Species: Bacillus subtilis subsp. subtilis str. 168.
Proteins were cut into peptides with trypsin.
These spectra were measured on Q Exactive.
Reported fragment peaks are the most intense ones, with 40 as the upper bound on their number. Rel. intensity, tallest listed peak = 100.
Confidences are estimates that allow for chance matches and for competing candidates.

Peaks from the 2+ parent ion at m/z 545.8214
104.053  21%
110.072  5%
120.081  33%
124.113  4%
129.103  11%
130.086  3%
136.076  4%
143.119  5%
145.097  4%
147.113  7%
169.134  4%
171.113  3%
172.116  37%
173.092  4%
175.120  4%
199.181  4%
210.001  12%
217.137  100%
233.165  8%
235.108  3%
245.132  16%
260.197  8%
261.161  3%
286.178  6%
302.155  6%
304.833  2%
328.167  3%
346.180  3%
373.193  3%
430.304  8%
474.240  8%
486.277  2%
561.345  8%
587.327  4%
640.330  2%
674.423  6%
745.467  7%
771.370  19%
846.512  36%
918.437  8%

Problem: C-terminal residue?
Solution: K (lysine).

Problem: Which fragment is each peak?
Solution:
  147.113 y1 +K
  260.197 y2 +L
  430.304 y4 +GI
  561.345 y5 +M
  674.423 y6 +I
  745.467 y7 +A
  846.512 y8 +T
  245.132 b2 +MI
  346.180 b3 +T
  129.103 y1-18
  130.086 y1-17
  328.167 b3-18
  217.137 a2
  143.119 int. GI-28
  145.097 int. TA-28
  171.113 int. GI
  173.092 int. TA
  286.178 int. ITA
  302.155 int. IMG
  373.193 int. AIMG
  104.053 imm. M

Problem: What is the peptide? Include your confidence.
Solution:
- MITAIMGILK: confident, 99%

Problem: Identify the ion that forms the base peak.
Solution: The annotation at m/z 217.137 is a2, which stands for the first 2 residues (MI), charge 1+, minus CO.

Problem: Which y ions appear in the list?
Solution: y1, y2, y4, y5, y6, y7 and y8.

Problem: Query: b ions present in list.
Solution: b2 and b3.